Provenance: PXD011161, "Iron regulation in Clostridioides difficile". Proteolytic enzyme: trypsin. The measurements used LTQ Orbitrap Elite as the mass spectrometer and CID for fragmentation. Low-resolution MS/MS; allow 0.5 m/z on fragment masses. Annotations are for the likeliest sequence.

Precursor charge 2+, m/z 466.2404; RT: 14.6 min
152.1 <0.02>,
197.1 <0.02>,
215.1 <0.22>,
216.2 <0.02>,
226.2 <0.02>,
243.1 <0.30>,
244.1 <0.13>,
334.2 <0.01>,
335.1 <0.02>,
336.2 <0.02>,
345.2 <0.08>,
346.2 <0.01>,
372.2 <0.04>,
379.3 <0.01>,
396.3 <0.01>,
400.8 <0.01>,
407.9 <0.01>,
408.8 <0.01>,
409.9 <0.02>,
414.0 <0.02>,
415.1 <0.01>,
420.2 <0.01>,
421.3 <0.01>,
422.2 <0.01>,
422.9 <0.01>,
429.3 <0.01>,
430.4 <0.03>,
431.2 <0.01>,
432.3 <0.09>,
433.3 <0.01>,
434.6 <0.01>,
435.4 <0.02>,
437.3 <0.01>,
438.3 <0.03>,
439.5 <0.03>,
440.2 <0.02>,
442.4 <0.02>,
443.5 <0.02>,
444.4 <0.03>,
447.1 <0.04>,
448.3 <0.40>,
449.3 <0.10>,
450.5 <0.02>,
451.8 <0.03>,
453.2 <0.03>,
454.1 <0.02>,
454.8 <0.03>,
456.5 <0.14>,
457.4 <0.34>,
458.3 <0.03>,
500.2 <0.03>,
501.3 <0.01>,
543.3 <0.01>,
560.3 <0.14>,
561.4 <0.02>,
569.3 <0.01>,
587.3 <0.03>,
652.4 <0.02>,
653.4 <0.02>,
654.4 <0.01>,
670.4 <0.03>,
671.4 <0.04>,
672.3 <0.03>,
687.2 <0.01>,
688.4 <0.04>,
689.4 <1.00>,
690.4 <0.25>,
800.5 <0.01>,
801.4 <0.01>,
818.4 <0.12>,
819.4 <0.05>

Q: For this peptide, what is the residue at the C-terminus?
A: Lysine, symbol K.

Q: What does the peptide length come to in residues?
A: Number of residues: 8.

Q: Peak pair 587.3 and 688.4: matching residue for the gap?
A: The residue mass of threonine (T) is 101.0, which matches the gap of 101.1.

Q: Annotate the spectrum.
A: y2 +PK = 244.1; y3 +T = 345.2; y4 +S = 432.3; y5 +Q = 560.3; y6 +E = 689.4; y7 +E = 818.4; b2 +LE = 243.1; b3 +E = 372.2; b4 +Q = 500.2; b5 +S = 587.3; b6 +T = 688.4; b6-18 = 670.4; a2 = 215.1; p-18^2 = 457.4; y4 M+1 = 433.3; b4 M+1 = 501.3; y5 M+1 = 561.4; y6 M+1 = 690.4; y7 M+1 = 819.4

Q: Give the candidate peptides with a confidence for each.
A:
1. LEEQSTPK (very strong, 99%)

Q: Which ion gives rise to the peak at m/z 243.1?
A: The annotation at m/z 243.1 is b2, which stands for the first 2 residues (LE), charge 1+.